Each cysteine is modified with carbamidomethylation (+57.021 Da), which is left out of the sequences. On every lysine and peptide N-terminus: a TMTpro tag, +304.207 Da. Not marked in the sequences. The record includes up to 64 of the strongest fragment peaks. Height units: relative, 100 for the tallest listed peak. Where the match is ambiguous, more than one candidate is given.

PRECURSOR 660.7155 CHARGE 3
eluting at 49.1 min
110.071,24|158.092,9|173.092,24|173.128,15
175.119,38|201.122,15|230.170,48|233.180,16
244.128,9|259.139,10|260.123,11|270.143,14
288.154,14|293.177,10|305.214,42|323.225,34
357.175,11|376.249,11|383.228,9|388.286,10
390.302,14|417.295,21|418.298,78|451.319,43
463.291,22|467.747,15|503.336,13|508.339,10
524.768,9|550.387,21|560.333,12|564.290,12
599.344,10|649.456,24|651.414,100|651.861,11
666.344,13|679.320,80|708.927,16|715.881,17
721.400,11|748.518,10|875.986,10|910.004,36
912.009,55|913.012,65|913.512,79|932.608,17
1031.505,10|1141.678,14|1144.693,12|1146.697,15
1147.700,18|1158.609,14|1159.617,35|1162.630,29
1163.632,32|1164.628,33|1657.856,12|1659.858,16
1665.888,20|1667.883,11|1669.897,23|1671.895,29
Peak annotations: {"305.214": "whole tag", "383.228": "int PSVV", "451.319": "y1", "467.747": "b6++", "524.768": "b7++", "550.387": "y2", "564.290": "b3", "649.456": "y3", "651.414": "y9++", "666.344": "b10++", "679.320": "b4", "708.927": "y10++", "715.881": "b11++", "748.518": "y4", "932.608": "y6", "1031.505": "b7-NH3"}
Candidate: SGDDVRNPSVVVK
P(correct): 99%
Alternative assignments: none in contention
Modified residues: only the fixed ones; Formula: C73[13C]14H148N20[15N]4O27; Matched intensity: 29%; Bond coverage: 8 of 12; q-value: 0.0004; Protein match: Collagen alpha-3(VI) chain (COL6A3, P12111); Location: 1144-1156; Protein's organism: Homo sapiens; Observed mass: 1979.125 Da; Order not shown by the fragments: S1-D3, V5-R6, P8-S9

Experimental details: Source organism: Homo sapiens. Protease: trypsin. Setup: Orbitrap Exploris 480, HCD.